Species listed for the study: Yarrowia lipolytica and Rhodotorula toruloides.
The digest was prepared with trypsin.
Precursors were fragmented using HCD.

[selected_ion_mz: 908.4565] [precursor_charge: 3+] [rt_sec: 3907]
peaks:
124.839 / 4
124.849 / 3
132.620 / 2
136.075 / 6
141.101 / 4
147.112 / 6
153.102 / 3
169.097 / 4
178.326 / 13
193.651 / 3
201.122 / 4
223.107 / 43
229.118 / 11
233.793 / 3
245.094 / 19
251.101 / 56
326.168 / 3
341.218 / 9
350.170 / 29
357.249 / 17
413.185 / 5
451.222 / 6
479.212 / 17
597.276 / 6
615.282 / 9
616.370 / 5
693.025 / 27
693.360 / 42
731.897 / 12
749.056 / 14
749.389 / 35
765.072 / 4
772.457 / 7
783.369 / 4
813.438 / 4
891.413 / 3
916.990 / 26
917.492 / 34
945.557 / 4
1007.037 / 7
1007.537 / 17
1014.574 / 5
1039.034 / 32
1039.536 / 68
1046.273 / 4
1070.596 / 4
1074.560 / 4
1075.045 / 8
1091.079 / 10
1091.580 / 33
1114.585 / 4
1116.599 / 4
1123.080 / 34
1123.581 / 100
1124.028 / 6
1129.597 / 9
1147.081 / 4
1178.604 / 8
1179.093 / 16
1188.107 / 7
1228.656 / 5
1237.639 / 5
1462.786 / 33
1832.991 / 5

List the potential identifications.
SYVEPAPM[+15.9949]PSSVPHVDELGVTSAPLK 0.99

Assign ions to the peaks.
136.075 [immonium Y] | 141.101 [internal-PA-CO] | 147.112 [y1+] | 169.097 [internal-PA] | 201.122 [internal-VT] | 223.107 [a2+] | 229.118 [internal-VE] | 245.094 [internal-PM[+15.9949]] | 251.101 [b2+] | 326.168 [internal-VEP] | 350.170 [b3+] | 357.249 [y3+] | 413.185 [internal-PAPM[+15.9949]] | 479.212 [b4+] | 615.282 [internal-PM[+15.9949]PSSV] | 616.370 [y6+] | 731.897 [y14++] | 772.457 [y8+] | 916.990 [y18++] | 917.492 [y18++ isotope] | 1007.037 [y20-CH4SO++] | 1014.574 [y10+] | 1039.034 [y20++] | 1039.536 [y20++ isotope] | 1074.560 [y21++] | 1091.079 [y22-CH4SO++] | 1123.080 [y22++] | 1129.597 [y11+] | 1178.604 [y23-H2O++] | 1179.093 [y23-NH3++] | 1228.656 [y12+] | 1462.786 [y14+] | 1832.991 [y18+]

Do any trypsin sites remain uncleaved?
There are none.

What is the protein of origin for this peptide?
NADH-ubiquinone oxidoreductase (AAT19DRAFT_15947, A0A061AH69, Rhodotorula toruloides), residues 13 to 38.